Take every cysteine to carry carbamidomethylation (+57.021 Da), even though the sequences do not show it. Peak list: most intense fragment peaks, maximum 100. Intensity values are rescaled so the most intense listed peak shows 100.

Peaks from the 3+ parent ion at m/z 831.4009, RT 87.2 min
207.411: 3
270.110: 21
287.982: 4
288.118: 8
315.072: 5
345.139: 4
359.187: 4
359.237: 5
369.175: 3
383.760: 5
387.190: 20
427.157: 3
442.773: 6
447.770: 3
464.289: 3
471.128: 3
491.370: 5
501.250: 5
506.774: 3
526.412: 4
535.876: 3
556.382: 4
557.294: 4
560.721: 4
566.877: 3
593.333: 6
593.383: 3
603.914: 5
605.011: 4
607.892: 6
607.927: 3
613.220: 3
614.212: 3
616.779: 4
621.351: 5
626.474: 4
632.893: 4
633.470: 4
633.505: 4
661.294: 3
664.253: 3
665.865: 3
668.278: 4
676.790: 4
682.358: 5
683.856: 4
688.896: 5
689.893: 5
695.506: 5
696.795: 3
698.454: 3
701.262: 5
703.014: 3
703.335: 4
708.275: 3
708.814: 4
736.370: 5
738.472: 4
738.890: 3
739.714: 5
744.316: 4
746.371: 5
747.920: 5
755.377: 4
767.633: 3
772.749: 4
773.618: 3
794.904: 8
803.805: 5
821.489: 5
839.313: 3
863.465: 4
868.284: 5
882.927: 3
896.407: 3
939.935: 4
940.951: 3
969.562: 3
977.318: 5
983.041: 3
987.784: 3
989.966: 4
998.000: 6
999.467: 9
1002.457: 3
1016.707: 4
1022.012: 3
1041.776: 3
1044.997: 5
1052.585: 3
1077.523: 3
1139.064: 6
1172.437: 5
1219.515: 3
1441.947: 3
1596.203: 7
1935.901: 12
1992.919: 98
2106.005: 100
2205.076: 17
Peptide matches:
* DTAVIGGNSEGEPCHFPFIFLGK (confidence 90%)
Mods: only the fixed ones; Precursor mass error: -1.3 ppm; Share of listed intensity explained: 47%; Bonds covered: 9 of 22; Stretches of unproven order: D1-A3, S9-G11, E12-F16, P17-I19, F20-K23
Explained peaks:
ion	m/z
y19	2106.005
y18	1992.919
b3-H2O	270.110
b4	387.190
y20	2205.076
y17	1935.901
b3	288.118
y12++	746.371
y7	821.489
y19-NH3++	1044.997
y16++	939.935
b6	557.294
y4	464.289
y15++	882.927
b4-H2O	369.175

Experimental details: Cleavage enzyme: trypsin. Analysis was carried out on timsTOF Pro.